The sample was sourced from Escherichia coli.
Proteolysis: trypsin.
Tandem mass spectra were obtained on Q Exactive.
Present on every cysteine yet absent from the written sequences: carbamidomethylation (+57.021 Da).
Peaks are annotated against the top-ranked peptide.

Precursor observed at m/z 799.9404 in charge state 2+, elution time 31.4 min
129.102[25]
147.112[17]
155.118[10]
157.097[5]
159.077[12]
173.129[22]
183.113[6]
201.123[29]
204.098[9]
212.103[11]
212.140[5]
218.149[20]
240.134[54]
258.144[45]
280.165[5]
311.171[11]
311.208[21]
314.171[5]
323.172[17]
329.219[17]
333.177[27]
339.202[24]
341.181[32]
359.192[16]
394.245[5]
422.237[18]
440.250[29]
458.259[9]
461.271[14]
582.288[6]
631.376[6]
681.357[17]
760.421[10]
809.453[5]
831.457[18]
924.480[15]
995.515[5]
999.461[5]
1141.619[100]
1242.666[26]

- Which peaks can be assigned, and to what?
  147.112 is y1 | 218.149 is y2 | 333.177 is y3 | 461.271 is y4 | 631.376 is y6 | 760.421 is y7 | 831.457 is y8 | 1141.619 is y11 | 1242.666 is y12 | 157.097 is b2 | 258.144 is b3 | 458.259 is b5 | 201.123 is y2-NH3 | 240.134 is b3-H2O | 339.202 is b4-H2O | 440.250 is b5-H2O | 129.102 is a2 | 159.077 is int GT | 212.103 is int PN | 311.171 is int PNV | 359.192 is int GTVT | 582.288 is int PNVAEA

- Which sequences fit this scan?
  * VGTVTPNVAEAVKN(deam)AK: 0.99

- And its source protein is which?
  Large ribosomal subunit protein uL1 (rplA, P0A7L2), residues 142 to 157.

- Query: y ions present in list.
  y1, y2, y3, y4, y6, y7, y8, y11 and y12.

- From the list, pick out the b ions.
  b2, b3 and b5.